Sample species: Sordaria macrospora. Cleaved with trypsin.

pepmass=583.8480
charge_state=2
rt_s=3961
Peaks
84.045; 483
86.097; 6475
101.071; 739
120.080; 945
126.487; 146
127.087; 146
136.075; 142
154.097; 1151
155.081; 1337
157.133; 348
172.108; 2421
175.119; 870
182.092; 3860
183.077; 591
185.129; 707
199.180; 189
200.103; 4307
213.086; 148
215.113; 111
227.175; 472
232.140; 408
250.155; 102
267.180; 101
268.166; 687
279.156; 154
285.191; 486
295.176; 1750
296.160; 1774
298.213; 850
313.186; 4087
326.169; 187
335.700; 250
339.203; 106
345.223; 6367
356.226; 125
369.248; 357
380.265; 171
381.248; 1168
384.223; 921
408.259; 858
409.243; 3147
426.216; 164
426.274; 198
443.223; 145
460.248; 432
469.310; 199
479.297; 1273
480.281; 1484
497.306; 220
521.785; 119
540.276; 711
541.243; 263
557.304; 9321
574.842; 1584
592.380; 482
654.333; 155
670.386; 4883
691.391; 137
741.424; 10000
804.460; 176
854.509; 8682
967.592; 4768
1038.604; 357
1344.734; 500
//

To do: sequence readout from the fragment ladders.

A precursor at m/z 583.8480 with charge 2+ means a neutral mass of 1165.681 Da.

The y ions, taken from the C-terminus, build up from water plus a proton (19.018):
y1 175.119: +156.101 = R
y2 232.140: +57.021 = G
y3 345.223: +113.083 = L/I
y4 460.248: +115.025 = D
y5 557.304: +97.056 = P
y6 670.386: +113.082 = L/I
y7 741.424: +71.038 = A
y8 854.509: +113.085 = L/I
y9 967.592: +113.083 = L/I
MH+ minus the last y ion: 199.10 = possibly A + Q

b ions: N-terminus first, starting mass one proton (1.007):
b2 200.103: +199.096 = possibly A + Q
b3 313.186: +113.083 = L/I
b4 426.274: +113.088 = L/I
b5 497.306: +71.032 = A

So far the sequence reads [199.096]LLALPDLGR, with masses in place of the unread parts. Mass does not tell L from I, so L stands for either.

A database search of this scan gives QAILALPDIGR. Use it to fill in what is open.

199.096: QA, 199.096 by calculation
The whole peptide comes to 1165.682 Da, against 1165.681 measured.

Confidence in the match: 99%
Annotated peaks: 175.119 is y1; 232.140 is y2; 345.223 is y3; 460.248 is y4; 557.304 is y5; 279.156 is y5^2; 670.386 is y6; 335.700 is y6^2; 741.424 is y7; 854.509 is y8; 967.592 is y9; 200.103 is b2; 313.186 is b3; 426.274 is b4; 497.306 is b5; 215.113 is y2-NH3; 443.223 is y4-NH3; 540.276 is y5-NH3; 182.092 is b2-H2O; 183.077 is b2-NH3; 295.176 is b3-H2O; 296.160 is b3-NH3; 408.259 is b4-H2O; 409.243 is b4-NH3; 479.297 is b5-H2O; 480.281 is b5-NH3; 592.380 is b6-H2O; 804.460 is b8-H2O; 101.071 is a1; 172.108 is a2; 285.191 is a3; 469.310 is a5; 574.842 is precursor-H2O^2; 157.133 is int AI-CO; 185.129 is int AI; 199.180 is int IL-CO; 213.086 is int PD; 227.175 is int IL; 298.213 is int AIL; 326.169 is int LPD; 369.248 is int AILA; 84.045 is imm Q-NH3; 86.097 is imm L/I